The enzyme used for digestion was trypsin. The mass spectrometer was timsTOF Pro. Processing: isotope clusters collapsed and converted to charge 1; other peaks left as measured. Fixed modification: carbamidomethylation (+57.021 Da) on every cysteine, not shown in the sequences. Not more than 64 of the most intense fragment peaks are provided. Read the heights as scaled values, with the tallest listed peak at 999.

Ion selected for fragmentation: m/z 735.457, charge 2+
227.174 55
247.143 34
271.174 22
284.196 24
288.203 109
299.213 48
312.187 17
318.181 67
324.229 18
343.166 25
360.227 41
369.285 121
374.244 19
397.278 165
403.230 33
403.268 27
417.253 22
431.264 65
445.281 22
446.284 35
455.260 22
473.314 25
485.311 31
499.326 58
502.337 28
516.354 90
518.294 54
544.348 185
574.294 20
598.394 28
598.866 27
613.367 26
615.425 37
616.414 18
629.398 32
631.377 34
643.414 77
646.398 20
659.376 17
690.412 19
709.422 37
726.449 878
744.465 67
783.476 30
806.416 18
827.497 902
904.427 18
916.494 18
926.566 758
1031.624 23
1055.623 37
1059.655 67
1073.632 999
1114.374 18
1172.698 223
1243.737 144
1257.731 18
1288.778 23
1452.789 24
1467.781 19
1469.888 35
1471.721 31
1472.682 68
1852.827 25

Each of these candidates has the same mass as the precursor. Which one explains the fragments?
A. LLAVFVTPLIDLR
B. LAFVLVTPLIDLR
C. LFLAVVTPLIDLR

Selected: A, LLAVFVTPLIDLR. b and y ions matched to peaks: 14 for A, 10 for B and 11 for C.

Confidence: near certain, 99%
Annotated peaks:
y2	288.203
y3	403.230
y5	629.398
y6	726.449
y7	827.497
y8	926.566
y9	1073.632
y10	1172.698
y11	1243.737
b2	227.174
b4	397.278
b5	544.348
b6	643.414
b7	744.465
y2-NH3	271.174
y6-NH3	709.422
y9-H2O	1055.623
y11-H2O++	613.367
a4	369.285
a5	516.354
a6	615.425
internal VF	247.143
internal LAV	284.196
internal AVF	318.181
internal PLI	324.229
internal LAVF	431.264